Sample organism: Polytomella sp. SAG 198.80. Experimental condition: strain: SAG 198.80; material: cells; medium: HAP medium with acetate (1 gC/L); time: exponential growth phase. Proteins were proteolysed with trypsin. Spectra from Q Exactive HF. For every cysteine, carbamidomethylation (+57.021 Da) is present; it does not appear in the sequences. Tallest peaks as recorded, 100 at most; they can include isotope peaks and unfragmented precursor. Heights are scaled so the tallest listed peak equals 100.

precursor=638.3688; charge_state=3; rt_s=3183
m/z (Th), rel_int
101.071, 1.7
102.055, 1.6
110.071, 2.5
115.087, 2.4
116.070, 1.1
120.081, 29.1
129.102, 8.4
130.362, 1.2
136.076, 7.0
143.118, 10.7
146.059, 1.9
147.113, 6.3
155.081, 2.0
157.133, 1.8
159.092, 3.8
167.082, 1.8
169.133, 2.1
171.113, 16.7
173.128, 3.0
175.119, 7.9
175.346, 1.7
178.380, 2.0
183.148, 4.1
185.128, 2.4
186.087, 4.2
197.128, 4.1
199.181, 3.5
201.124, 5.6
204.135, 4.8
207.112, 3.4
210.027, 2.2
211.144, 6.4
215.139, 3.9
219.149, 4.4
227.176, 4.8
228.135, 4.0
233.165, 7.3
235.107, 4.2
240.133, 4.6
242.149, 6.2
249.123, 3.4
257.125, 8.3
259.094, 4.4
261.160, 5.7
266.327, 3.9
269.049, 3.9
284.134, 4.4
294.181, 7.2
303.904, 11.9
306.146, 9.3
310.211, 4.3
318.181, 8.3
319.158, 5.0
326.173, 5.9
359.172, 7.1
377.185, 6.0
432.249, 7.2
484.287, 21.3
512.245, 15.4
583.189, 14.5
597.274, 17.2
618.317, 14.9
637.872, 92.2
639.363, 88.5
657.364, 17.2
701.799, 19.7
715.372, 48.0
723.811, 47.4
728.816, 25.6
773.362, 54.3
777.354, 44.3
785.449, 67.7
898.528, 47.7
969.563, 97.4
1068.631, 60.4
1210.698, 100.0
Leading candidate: VAANISFAAVAISLTHTVK (prob. 0.99)
Modifications: none
Mass error: +3.3 ppm
Backbone bonds with an ion: 9 of 18
From protein: Plastid triose phosphate/phosphate translocator (A6XGR6)
Observed mass: 1912.085 Da
Specificity: one end was not made by the enzyme
Residues whose order the peaks leave open: V1-A2, N4-F7, S13-T15, H16-V18
Peak labels:
  110.071 imm H
  120.081 imm F
  129.102 y1-H2O
  143.118 a2
  147.113 y1
  157.133 int(AI-CO)
  171.113 b2
  173.128 int(IS-CO)
  185.128 int(AI)
  186.087 int(AN)
  197.128 int(LT-H2O)
  201.124 int(IS)
  207.112 int(SF-CO)
  215.139 int(LT)
  228.135 int(NI)
  235.107 int(SF)
  242.149 b3
  257.125 int(AAN)
  306.146 int(SFA)
  484.287 y4
  785.449 y7
  898.528 y8
  969.563 y9
  1068.631 y10
  1210.698 y12